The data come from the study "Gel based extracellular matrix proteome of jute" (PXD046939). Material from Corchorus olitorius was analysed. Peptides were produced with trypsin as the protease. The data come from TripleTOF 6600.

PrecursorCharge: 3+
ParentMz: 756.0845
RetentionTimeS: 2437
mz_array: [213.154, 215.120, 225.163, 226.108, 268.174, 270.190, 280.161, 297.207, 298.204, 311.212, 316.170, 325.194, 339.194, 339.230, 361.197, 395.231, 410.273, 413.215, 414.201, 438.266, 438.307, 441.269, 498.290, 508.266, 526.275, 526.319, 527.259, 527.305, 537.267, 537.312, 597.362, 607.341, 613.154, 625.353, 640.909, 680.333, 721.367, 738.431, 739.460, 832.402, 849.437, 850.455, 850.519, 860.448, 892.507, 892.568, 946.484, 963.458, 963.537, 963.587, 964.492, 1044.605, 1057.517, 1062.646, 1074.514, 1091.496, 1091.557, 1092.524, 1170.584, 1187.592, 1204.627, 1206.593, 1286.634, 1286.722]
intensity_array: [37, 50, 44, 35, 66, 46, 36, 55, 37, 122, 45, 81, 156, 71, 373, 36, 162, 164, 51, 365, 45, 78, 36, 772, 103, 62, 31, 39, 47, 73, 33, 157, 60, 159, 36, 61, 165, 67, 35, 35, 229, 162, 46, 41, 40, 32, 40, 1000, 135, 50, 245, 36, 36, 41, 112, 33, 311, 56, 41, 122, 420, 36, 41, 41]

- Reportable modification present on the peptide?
  No modification to report.

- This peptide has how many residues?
  Length: 20 residues.

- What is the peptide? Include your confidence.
  - LGPAVPSIDLVLQNQNVFWR, almost certain

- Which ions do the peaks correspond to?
  361.197 → y2+
508.266 → y3+
607.341 → y4+
721.367 → y5+
849.437 → y6+
963.458 → y7+
1091.557 → y8+
1204.627 → y9+
964.492 → y16++
268.174 → b3+
339.194 → b4+
438.266 → b5+
850.455 → b9+
963.537 → b10+
1062.646 → b11+
832.402 → y6-NH3+
946.484 → y7-NH3+
1074.514 → y8-NH3+
1187.592 → y9-NH3+
1286.634 → y10-NH3+
1044.605 → b11-H2O+
1286.722 → b13-NH3+
311.212 → a4+
410.273 → a5+
441.269 → internal-IDLV
625.353 → internal-PSIDLV

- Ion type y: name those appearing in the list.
  y2, y3, y4, y5, y6, y7, y8, y9 and y16.

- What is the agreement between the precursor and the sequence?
  The error is +2.1 ppm, given a calculated m/z of 756.0829.

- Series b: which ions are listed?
  b3, b4, b5, b9, b10 and b11.

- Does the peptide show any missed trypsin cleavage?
  The peptide contains none.